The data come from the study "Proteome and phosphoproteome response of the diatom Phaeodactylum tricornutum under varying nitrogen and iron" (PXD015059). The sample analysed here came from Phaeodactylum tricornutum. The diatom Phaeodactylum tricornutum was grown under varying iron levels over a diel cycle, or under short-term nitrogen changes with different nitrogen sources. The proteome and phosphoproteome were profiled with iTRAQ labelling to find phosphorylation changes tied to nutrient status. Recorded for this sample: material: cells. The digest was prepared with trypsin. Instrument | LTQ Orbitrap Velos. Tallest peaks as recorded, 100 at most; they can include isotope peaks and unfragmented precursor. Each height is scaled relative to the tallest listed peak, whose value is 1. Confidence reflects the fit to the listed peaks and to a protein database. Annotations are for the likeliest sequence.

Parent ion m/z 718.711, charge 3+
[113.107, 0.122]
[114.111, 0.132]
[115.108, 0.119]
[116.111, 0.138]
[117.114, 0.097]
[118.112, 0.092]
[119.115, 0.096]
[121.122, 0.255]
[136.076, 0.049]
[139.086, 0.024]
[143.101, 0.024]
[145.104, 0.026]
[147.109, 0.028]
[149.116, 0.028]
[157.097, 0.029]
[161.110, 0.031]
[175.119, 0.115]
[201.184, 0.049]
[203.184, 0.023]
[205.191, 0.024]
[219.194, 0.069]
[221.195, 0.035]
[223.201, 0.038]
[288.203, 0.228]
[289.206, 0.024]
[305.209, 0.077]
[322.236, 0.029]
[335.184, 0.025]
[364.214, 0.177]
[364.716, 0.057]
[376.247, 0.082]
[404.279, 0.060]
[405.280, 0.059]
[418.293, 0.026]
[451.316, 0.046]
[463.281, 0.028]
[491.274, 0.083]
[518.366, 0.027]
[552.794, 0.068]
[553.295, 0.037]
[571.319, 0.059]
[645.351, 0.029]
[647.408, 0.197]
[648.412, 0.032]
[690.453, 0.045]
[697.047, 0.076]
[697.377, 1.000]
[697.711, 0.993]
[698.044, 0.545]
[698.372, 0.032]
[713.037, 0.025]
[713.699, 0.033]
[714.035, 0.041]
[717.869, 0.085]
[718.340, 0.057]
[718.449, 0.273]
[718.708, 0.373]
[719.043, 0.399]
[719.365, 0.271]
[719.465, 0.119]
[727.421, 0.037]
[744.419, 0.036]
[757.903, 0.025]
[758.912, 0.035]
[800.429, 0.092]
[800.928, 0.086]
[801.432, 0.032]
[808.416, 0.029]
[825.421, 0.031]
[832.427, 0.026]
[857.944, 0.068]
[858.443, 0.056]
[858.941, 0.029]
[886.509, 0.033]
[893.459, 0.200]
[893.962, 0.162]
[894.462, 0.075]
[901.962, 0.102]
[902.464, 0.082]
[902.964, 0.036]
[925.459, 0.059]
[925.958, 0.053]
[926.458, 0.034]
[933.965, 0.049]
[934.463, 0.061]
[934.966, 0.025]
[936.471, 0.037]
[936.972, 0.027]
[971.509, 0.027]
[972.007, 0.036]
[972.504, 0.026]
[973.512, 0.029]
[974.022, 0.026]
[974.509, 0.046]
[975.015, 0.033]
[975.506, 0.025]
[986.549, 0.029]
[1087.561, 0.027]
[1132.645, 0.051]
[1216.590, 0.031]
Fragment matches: y1 (175.119) | y2 (288.203) | y5 (571.319) | y6 (727.421) | y6++ (364.214) | y9++ (552.794) | y13++ (758.912) | y14++ (832.427) | b1 (376.247) | b2 (491.274) | b5 (808.416) | b14++ (933.965) | y7-NH3 (825.421) | y9-NH3 (1087.561) | y10-NH3 (1216.590) | y14-CH4SO++ (800.429) | b4-CH4SO (645.351) | b5-CH4SO (744.419) | b7-CH4SO (986.549) | b14-NH3++ (925.459) | a2 (463.281) | precursor-CH4SO+++ (697.377) | precursor+++ (718.708) | imm(Y) (136.076) | reporter ion (113.107) | reporter ion (114.111) | reporter ion (115.108) | reporter ion (116.111) | reporter ion (117.114) | reporter ion (118.112) | reporter ion (119.115) | reporter ion (121.122) | y2 13C (289.206) | y6++ 13C (364.716) | y9++ 13C (553.295) | precursor-CH4SO+++ 13C (697.711) | precursor-CH4SO+++ 13C2 (698.044) | precursor-CH4SO+++ 13C3 (698.372) | precursor+++ 13C (719.043) | y14-CH4SO++ 13C (800.928) | y14-CH4SO++ 13C2 (801.432) | b14-NH3++ 13C (925.958) | b14-NH3++ 13C2 (926.458) | b14++ 13C (934.463) | b14++ 13C2 (934.966)
Top hit: [+304.2054]-ADM[+15.9949]AVLEYVDRPGEIR - 99%
Mods: an iTRAQ 8-plex tag on the N-terminus and oxidation on M3
Formula: C86[13C]7H152N25[15N]O30S
Bond coverage: 9 of 15
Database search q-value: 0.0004
Protein: 50S ribosomal protein L17 (PTTT1_LOCUS13283, A0A8J9SSD4)
Protein positions: 110-125
Species: Phaeodactylum tricornutum
Residues the ladder does not order: A4-V5, L6-E7, Y8-D10, P12-E14